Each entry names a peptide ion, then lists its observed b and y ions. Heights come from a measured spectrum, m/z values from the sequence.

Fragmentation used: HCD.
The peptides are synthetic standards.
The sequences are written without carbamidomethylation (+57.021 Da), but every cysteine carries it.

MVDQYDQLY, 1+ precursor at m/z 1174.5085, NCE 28
• 182.081  12.1 y(1)
• 231.116  41.7 b(2)
• 295.165  7.6 y(2)
• 346.143  34.0 b(3)
• 423.224  6.9 y(3)
• 474.202  100.0 b(4)
• 637.265  81.4 b(5)
• 701.314  6.3 y(5)
• 752.292  67.8 b(6)
• 829.373  5.0 y(6)
• 880.351  57.3 b(7)
• 993.435  64.3 b(8)

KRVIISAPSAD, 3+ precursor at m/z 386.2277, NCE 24
• 134.045  100.0 y(1)
• 205.082  23.2 y(2)
• 384.758  27.5 b(7)++
• 389.167  1.7 y(4)
• 433.285  25.3 b(8)++
• 476.801  41.9 b(9)++
• 512.319  18.6 b(10)++
• 610.440  5.1 b(5)
• 697.472  4.1 b(6)
• 768.509  34.7 b(7)
• 865.562  2.4 b(8)
• 952.594  2.8 b(9)

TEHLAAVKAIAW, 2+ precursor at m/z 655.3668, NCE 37
• 205.097  51.5 y(1)
• 231.098  5.2 b(2)
• 276.134  32.5 y(2)
• 368.156  100.0 b(3)
• 461.261  14.9 b(9)++
• 481.241  29.5 b(4)
• 517.803  3.2 b(10)++
• 540.322  3.4 y(10)++
• 552.278  33.1 b(5)
• 588.350  8.7 y(5)
• 623.315  62.0 b(6)
• 722.383  45.7 b(7)
• 758.456  2.8 y(7)
• 829.493  4.9 y(8)
• 850.478  4.1 b(8)
• 921.515  14.7 b(9)
• 942.577  2.5 y(9)
• 1034.599  3.1 b(10)

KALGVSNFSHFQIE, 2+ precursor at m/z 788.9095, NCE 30
• 148.060  9.0 y(1)
• 200.139  9.3 b(2)
• 261.145  10.7 y(2)
• 313.223  13.5 b(3)
• 370.245  3.9 b(4)
• 389.203  8.4 y(3)
• 452.748  0.3 b(9)++
• 469.313  15.7 b(5)
• 521.277  27.7 b(10)++
• 536.271  3.8 y(4)
• 556.345  2.7 b(6)
• 594.812  28.0 b(11)++
• 658.841  100.0 b(12)++
• 670.388  2.1 b(7)
• 673.330  7.9 y(5)
• 689.344  1.3 y(12)++
• 715.383  30.7 b(13)++
• 760.362  5.6 y(6)
• 817.457  3.4 b(8)
• 904.489  7.5 b(9)
• 907.431  2.1 y(7)
• 1021.474  2.1 y(8)
• 1041.548  10.8 b(10)
• 1108.506  9.5 y(9)
• 1188.616  11.2 b(11)
• 1207.574  2.4 y(10)
• 1264.596  7.2 y(11)
• 1316.675  1.5 b(12)
• 1377.680  2.2 y(12)
• 1448.717  0.6 y(13)

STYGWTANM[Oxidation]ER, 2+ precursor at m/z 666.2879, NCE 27
• 175.119  5.0 y(1)
• 189.087  14.6 b(2)
• 304.162  3.2 y(2)
• 352.150  3.0 b(3)
• 409.172  15.0 b(4)
• 451.197  4.2 y(3)
• 462.206  10.7 y(7)++
• 490.716  1.1 y(8)++
• 565.240  18.3 y(4)
• 572.248  22.3 y(9)++
• 595.251  5.9 b(5)
• 622.772  1.2 y(10)++
• 636.277  44.9 y(5)
• 696.299  3.0 b(6)
• 737.325  100.0 y(6)
• 923.404  36.2 y(7)
• 980.425  75.2 y(8)
• 1143.489  21.6 y(9)

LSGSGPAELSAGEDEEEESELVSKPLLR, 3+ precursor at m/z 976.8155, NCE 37
• 175.119  23.8 y(1)
• 201.123  11.2 b(2)
• 258.145  2.3 b(3)
• 288.203  5.1 y(2)
• 345.177  1.2 b(4)
• 357.237  1.0 y(6)++
• 401.287  3.6 y(3)
• 402.198  3.3 b(5)
• 406.771  1.3 y(7)++
• 463.313  2.9 y(8)++
• 498.340  100.0 y(4)
• 527.835  1.0 y(9)++
• 570.288  2.2 b(7)
• 571.351  2.5 y(10)++
• 626.435  22.3 y(5)
• 635.872  2.0 y(11)++
• 699.331  6.4 b(8)
• 700.393  1.8 y(12)++
• 713.467  80.2 y(6)
• 764.914  1.7 y(13)++
• 812.535  43.6 y(7)
• 829.436  1.6 y(14)++
• 886.949  2.3 y(15)++
• 899.447  1.0 b(10)
• 925.619  27.9 y(8)
• 951.471  0.9 y(16)++
• 970.484  0.9 b(11)
• 979.981  4.8 y(17)++
• 1015.500  3.2 y(18)++
• 1054.662  15.0 y(9)
• 1059.016  5.2 y(19)++
• 1115.558  2.8 y(20)++
• 1141.694  29.3 y(10)
• 1180.079  0.6 y(21)++
• 1264.124  0.5 y(23)++
• 1270.737  16.5 y(11)
• 1399.779  11.0 y(12)
• 1528.822  6.0 y(13)
• 1657.864  3.1 y(14)
• 1772.891  3.1 y(15)
• 1901.934  0.8 y(16)
• 1958.955  2.3 y(17)

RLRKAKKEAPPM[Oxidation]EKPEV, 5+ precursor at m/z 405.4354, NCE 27
• 118.086  18.6 y(1)
• 213.650  1.3 b(3)++
• 247.129  0.6 y(2)
• 251.845  1.1 b(6)+++
• 294.543  5.8 b(7)+++
• 337.558  2.7 b(8)+++
• 344.182  15.7 y(3)
• 361.237  23.5 b(9)+++
• 377.264  4.5 b(6)++
• 393.588  100.0 b(10)+++
• 425.938  24.3 b(11)+++
• 441.311  1.8 b(7)++
• 472.277  3.5 y(4)
• 474.950  21.8 b(12)+++
• 505.833  3.4 b(8)++
• 517.964  31.1 b(13)+++
• 541.351  21.7 b(9)++
• 560.663  2.5 b(14)+++
• 589.878  5.8 b(10)++
• 601.319  8.1 y(5)
• 638.404  1.3 b(11)++
• 711.922  2.7 b(12)++
• 748.355  1.8 y(6)
• 776.443  2.8 b(13)++

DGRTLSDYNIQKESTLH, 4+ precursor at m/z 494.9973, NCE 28
• 156.077  100.0 y(1)
• 215.606  3.3 b(4)++
• 269.161  8.6 y(2)
• 272.148  4.7 b(5)++
• 315.664  10.3 b(6)++
• 329.157  7.4 b(3)
• 357.693  5.3 y(6)++
• 370.208  2.2 y(3)
• 373.177  7.5 b(7)++
• 411.547  2.4 y(10)+++
• 421.722  11.6 y(7)++
• 430.204  34.6 b(4)
• 457.241  15.9 y(4)
• 478.264  21.3 y(8)++
• 535.285  56.9 y(9)++
• 543.289  42.6 b(5)
• 568.273  4.9 b(10)++
• 586.283  19.7 y(5)
• 602.311  5.9 y(15)+++
• 616.817  61.5 y(10)++
• 621.318  10.6 y(16)+++
• 630.321  11.9 b(6)
• 674.331  48.6 y(11)++
• 714.378  21.6 y(6)
• 717.847  52.8 y(12)++
• 745.348  52.6 b(7)
• 842.437  17.8 y(7)
• 908.411  6.4 b(8)
• 955.521  5.1 y(8)
• 1022.454  6.4 b(9)
• 1069.564  3.2 y(9)

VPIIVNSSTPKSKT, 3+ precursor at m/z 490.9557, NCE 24
• 120.066  11.8 y(1)
• 197.128  46.4 b(2)
• 248.160  2.0 y(2)
• 280.674  14.9 y(5)++
• 310.213  19.1 b(3)
• 331.198  3.9 y(6)++
• 335.193  3.6 y(3)
• 374.714  1.9 y(7)++
• 418.230  6.3 y(8)++
• 423.297  14.4 b(4)
• 463.287  1.1 y(4)
• 475.251  25.4 y(9)++
• 522.365  4.4 b(5)
• 524.785  65.9 y(10)++
• 560.340  29.5 y(5)
• 581.327  100.0 y(11)++
• 612.353  1.1 b(12)++
• 636.408  3.2 b(6)
• 637.869  94.2 y(12)++
• 661.388  6.4 y(6)
• 676.401  8.7 b(13)++
• 686.396  64.1 y(13)++
• 723.440  1.6 b(7)
• 748.420  4.1 y(7)
• 810.472  1.3 b(8)
• 835.452  4.2 y(8)
• 949.495  8.2 y(9)
• 1048.563  5.6 y(10)
• 1161.647  1.6 y(11)

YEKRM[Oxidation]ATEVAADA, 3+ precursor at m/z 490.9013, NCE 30
• 205.082  77.5 y(2)
• 276.119  4.5 y(3)
• 293.113  14.7 b(2)
• 513.240  48.3 b(8)++
• 562.774  68.6 b(9)++
• 589.795  8.5 y(11)++
• 598.292  100.0 b(10)++
• 633.811  24.4 b(11)++
• 691.324  50.7 b(12)++
• 896.429  6.5 b(7)
• 1025.472  12.8 b(8)

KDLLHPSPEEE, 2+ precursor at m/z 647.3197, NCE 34
• 148.060  38.7 y(1)
• 244.129  19.1 b(2)
• 277.103  13.7 y(2)
• 304.182  2.1 b(5)++
• 352.708  0.9 b(6)++
• 357.213  14.8 b(3)
• 396.224  11.4 b(7)++
• 406.146  3.5 y(3)
• 444.751  3.5 b(8)++
• 470.297  12.9 b(4)
• 503.198  77.4 y(4)
• 509.272  9.7 b(9)++
• 573.793  9.6 b(10)++
• 590.230  13.5 y(5)
• 607.356  100.0 b(5)
• 687.283  34.2 y(6)
• 704.409  4.6 b(6)
• 791.441  21.7 b(7)
• 824.342  8.6 y(7)
• 888.494  1.0 b(8)
• 937.426  1.8 y(8)
• 1017.536  12.1 b(9)
• 1050.510  3.8 y(9)
• 1146.579  5.4 b(10)
• 1165.537  6.2 y(10)